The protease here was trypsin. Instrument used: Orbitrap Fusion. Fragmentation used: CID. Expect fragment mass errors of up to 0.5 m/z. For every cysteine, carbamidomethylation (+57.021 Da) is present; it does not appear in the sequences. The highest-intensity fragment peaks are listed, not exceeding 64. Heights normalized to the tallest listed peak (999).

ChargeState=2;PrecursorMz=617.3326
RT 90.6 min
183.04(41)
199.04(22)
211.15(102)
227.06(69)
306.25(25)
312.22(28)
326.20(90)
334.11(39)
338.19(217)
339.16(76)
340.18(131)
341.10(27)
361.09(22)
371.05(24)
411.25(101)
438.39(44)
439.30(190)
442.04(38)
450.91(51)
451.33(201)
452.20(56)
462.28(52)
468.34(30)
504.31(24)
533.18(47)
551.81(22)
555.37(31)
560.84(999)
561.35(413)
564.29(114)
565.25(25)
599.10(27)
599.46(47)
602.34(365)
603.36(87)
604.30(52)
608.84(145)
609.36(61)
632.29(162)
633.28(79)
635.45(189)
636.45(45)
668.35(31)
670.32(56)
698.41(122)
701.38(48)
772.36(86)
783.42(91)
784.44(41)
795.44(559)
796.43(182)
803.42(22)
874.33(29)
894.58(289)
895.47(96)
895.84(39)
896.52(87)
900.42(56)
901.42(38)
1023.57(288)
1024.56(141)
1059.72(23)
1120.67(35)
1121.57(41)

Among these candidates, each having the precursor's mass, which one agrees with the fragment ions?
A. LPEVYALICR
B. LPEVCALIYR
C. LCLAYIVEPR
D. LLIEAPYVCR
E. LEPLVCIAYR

B
Counting the matched b and y ions gives 12 for A, 17 for B, 3 for C, 7 for D and 7 for E.

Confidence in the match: confident
Peak annotations: 560.84 y9++, 795.44 y6, 894.58 y7, 1023.57 y8, 338.19 y2, 451.33 y3, 439.30 b4, 635.45 y5, 796.43 y6 isotope, 1024.56 y8 isotope, 340.18 b3, 564.29 y4, 211.15 b2, 411.25 a4, 895.47 y7 isotope, 783.42 b7, 896.52 b8, 670.32 b6, 452.20 y3 isotope, 636.45 y5 isotope, 784.44 b7 isotope, 1120.67 y9, 312.22 a3, 565.25 y4 isotope, 1059.72 b9